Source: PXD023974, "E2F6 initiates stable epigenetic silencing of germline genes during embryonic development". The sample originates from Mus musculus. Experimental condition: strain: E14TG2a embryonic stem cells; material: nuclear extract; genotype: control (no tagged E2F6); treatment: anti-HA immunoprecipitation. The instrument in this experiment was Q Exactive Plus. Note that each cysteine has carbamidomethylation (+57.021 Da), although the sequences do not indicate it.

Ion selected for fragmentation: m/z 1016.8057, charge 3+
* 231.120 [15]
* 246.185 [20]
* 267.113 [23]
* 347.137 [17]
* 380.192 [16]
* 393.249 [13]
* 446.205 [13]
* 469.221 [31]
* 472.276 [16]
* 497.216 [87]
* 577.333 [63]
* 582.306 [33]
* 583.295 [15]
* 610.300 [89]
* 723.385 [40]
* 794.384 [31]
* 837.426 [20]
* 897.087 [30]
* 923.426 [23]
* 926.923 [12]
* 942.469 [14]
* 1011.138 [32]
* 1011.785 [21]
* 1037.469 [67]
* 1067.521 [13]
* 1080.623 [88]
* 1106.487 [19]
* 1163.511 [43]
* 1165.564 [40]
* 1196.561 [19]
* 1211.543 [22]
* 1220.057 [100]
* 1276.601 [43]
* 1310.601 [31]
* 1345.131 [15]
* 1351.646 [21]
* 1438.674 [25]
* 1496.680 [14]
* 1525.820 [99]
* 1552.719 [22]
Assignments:
- 267.113: int EH
- 380.192: int EHI
- 393.249: y3
- 469.221: a4
- 497.216: b4
- 577.333: y5
- 582.306: a5
- 610.300: b5
- 723.385: b6
- 794.384: y7
- 837.426: b7
- 897.087: y22^3
- 923.426: y8
- 926.923: y15^2
- 1037.469: y9
- 1067.521: b9
- 1106.487: y18^2
- 1163.511: y19^2
- 1165.564: y10
- 1196.561: b10
- 1211.543: y20-NH3^2
- 1220.057: y20^2
- 1276.601: y21^2
- 1310.601: b11
- 1345.131: y22^2
- 1351.646: y11
- 1438.674: y12
- 1496.680: b12
- 1552.719: y13
Putative peptide: MVEHILNTEENWNSWKNEGCPSFVK
Confidence: secure
Theoretical neutral mass: 3047.3906 Da; Error: +1.5 ppm; Observed mass: 3047.395 Da